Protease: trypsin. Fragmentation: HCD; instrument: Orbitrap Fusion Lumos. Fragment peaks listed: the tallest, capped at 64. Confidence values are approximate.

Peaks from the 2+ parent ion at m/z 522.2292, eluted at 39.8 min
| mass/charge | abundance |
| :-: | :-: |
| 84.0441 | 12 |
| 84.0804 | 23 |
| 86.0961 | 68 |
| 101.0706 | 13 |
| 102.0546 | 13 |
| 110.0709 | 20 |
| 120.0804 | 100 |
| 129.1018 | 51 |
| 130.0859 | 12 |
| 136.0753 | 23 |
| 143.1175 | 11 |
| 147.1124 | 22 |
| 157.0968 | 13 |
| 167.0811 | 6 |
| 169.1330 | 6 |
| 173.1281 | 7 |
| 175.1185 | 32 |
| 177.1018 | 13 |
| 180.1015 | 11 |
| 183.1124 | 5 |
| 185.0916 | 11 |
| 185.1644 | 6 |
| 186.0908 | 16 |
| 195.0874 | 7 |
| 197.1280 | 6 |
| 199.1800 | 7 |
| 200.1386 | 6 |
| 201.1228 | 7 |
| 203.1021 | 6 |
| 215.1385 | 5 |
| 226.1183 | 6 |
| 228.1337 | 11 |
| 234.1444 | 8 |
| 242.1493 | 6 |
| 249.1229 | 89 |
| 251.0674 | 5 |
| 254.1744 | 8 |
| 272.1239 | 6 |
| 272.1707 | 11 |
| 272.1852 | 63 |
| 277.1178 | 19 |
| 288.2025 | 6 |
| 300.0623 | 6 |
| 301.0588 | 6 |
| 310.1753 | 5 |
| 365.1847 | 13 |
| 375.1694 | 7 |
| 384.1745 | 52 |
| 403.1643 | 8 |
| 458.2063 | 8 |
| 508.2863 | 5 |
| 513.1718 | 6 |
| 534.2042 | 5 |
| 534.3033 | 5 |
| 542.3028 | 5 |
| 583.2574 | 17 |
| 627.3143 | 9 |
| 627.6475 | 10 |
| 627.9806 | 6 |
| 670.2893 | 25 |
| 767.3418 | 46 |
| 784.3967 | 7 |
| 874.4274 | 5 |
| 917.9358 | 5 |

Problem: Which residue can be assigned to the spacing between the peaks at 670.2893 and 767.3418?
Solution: The gap is 97.0525, which matches proline (P), residue mass 97.0528.

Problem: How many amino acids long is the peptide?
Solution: 9 amino acid residues.

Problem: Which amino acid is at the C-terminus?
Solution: Lysine, i.e. K.

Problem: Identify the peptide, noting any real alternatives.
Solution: FEPSSMMSK
How sure: 0.99

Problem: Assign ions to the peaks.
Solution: {"147.1124": "y1", "234.1444": "y2", "365.1847": "y3", "583.2574": "y5", "670.2893": "y6", "767.3418": "y7", "384.1745": "y7(2+)", "277.1178": "b2", "129.1018": "y1-H2O", "130.0859": "y1-NH3", "375.1694": "y7-H2O(2+)", "249.1229": "a2", "272.1239": "internal PSS", "403.1643": "internal PSSM", "534.2042": "internal PSSMM", "84.0441": "immonium E-H2O", "84.0804": "immonium K-NH3", "102.0546": "immonium E", "120.0804": "immonium F"}

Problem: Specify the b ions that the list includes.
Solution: b2.

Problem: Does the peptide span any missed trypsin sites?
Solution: No, none.

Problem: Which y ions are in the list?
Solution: y1, y2, y3, y5, y6 and y7.

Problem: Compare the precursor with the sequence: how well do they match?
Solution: The computed m/z is 522.2305; the error is therefore -2.4 ppm.